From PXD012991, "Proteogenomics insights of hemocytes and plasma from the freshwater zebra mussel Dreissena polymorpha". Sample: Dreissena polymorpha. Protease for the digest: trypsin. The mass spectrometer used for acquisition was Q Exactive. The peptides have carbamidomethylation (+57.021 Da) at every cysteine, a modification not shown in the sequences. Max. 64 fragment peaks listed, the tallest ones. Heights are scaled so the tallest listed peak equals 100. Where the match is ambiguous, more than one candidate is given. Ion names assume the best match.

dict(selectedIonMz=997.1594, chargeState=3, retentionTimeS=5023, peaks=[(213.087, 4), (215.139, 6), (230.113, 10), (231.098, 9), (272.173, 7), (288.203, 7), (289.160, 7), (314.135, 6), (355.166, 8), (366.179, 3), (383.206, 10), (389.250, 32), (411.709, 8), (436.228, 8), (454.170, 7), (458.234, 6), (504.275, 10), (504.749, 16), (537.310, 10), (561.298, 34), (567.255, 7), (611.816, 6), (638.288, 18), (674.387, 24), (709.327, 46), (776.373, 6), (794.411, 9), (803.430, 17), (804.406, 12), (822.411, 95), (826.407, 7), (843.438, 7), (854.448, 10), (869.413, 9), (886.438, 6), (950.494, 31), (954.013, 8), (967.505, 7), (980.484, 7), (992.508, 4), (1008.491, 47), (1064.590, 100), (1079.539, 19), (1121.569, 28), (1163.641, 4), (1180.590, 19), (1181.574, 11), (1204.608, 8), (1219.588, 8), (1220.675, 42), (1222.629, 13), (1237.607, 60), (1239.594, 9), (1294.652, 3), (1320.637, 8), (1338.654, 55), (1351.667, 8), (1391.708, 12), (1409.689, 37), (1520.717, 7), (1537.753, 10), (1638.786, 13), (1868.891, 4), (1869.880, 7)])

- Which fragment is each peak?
  288.20 is y2 +LR; 389.25 is y3 +T; 504.28 is y4 +D; 561.30 is y5 +G; 674.39 is y6 +L; 803.43 is y7 +E; 950.49 is y8 +F; 1079.54 is y9 +E; 1180.59 is y10 +T; 1237.61 is y11 +G; 1338.65 is y12 +T; 1409.69 is y13 +A; 1537.75 is y14 +Q; 1638.79 is y15 +T; 1868.89 is y17 +TE; 454.17 is b5; 567.26 is b6 +L; 638.29 is b7 +A; 709.33 is b8 +A; 355.17 is b8++; 822.41 is b9 +L; 411.71 is b9++; 1008.49 is b10 +W; 504.75 is b10++; 1121.57 is b11 +L; 1222.63 is b12 +T; 611.82 is b12++; 1351.67 is b13 +E; 826.41 is b16++ +TQA; 1219.59 is y11-H2O; 1320.64 is y12-H2O; 1520.72 is y14-NH3; 804.41 is b9-H2O; 1204.61 is b12-H2O; 794.41 is a9; 213.09 is int TE-H2O; 215.14 is int LT; 230.11 is int TQ; 231.10 is int TE; 1869.88 is y17 13C

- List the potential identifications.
  HGGSDLAALWLTETQATGTEFELGDTLR
Reliability: firm

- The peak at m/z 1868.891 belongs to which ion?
  You are looking at y17 at m/z 1868.891, which corresponds to the last 17 residues (TETQATGTEFELGDTLR), charge 1+.

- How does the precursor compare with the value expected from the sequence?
  Error +3.3 ppm vs. calculated m/z 997.1561.

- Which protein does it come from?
  Arpin (DPMN_094803, A0A9D4R299), residues 160 to 187.